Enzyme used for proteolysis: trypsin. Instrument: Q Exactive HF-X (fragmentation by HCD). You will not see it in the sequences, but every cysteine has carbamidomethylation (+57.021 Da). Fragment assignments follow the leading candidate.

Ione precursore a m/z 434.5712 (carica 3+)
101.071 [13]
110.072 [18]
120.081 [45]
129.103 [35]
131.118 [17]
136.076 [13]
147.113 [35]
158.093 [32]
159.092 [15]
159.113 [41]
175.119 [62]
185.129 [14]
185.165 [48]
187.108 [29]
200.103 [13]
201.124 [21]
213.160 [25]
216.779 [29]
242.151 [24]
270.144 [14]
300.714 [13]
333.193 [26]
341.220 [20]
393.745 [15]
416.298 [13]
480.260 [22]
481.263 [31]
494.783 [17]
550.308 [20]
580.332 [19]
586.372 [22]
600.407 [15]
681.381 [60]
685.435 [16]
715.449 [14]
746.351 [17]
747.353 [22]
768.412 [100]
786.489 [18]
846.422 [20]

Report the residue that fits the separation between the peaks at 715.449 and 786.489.
The separation is 71.040, consistent with alanine (A) at residue mass 71.037.

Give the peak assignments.
- 101.071: Q immonium
- 158.093: a2
- 175.119: y1
- 300.714: y5^2+
- 393.745: y7^2+
- 416.298: y3
- 494.783: y9^2+
- 550.308: y10-NH3^2+
- 715.449: y6
- 786.489: y7

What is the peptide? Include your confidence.
1. NAQAMADALLKR, near certain, 99%